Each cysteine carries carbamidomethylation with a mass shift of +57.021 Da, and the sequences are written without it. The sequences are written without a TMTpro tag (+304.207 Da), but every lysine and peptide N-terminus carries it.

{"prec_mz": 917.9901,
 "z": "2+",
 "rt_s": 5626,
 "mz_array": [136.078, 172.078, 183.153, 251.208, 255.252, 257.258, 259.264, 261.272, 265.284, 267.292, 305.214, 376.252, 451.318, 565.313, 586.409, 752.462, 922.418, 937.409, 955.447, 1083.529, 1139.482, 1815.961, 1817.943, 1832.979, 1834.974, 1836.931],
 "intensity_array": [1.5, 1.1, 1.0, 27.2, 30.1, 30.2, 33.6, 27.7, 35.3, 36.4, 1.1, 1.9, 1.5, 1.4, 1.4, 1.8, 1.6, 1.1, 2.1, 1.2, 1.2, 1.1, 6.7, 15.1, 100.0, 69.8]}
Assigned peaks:
mz,ion
136.078,Imm-Y
305.214,intact tag
451.318,y1
752.462,y4
955.447,b5
1083.529,b6
1834.974,precursor
What it could be:
#1 CVNNYQGMLK - strong, 90%
Mods: only the fixed ones
Monoisotopic mass: 1833.9727 Da
Mass error: -3.8 ppm
Intensity explained: 25%
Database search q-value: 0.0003
Measured neutral mass: 1833.966 Da
Order not fixed by the main ion series: C1-Y5, G7-L9

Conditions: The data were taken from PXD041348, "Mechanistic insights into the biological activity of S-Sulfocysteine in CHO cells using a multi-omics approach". Sample: Cricetulus griseus. Experimental condition: run type: fraction series; strain: CHO-K1 GS; material: cells; extract: tryptic peptides, high pH reversed-phase fraction; fraction: fraction 3. Digestion: trypsin. Measurements were performed with timsTOF Pro as the instrument.